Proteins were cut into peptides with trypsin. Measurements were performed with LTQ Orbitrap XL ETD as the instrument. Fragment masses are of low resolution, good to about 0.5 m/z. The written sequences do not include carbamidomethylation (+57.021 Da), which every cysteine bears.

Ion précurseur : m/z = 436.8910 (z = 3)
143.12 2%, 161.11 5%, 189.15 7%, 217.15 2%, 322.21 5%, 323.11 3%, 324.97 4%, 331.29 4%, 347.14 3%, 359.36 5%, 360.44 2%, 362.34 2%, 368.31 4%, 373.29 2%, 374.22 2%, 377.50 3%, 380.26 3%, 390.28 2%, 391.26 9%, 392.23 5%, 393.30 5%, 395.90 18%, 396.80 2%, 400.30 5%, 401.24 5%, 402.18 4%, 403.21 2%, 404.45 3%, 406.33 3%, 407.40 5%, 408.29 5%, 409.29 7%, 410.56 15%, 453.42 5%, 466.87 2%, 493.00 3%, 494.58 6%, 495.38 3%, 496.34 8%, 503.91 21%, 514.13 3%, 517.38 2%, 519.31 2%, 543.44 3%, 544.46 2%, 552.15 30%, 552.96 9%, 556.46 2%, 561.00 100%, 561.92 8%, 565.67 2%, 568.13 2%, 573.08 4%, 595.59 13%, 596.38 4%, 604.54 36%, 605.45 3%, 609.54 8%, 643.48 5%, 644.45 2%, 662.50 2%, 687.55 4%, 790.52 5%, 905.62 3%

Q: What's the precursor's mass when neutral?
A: By the relation M = (m/z − 1.00728) × 3, M is 1307.651 Da.

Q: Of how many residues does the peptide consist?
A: 11 residues long.

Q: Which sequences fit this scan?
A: TSNTDFFHVLK (99%)

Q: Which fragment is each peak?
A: 359.36 y3 | 496.34 y4 | 643.48 y5 | 790.52 y6 | 395.90 y6++ | 905.62 y7 | 453.42 y7++ | 503.91 y8++ | 561.00 y9++ | 604.54 y10++ | 189.15 b2 | 519.31 b5 | 595.59 y10-H2O++ | 161.11 a2 | 552.15 y9-H2O++ or y9-NH3++ | 644.45 y5 isotope

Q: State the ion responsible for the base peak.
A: m/z 561.00 is y9++: the last 9 residues (NTDFFHVLK), charge 2+.

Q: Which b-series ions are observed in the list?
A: b2 and b5.

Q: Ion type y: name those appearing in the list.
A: y3, y4, y5, y6, y7, y8, y9 and y10.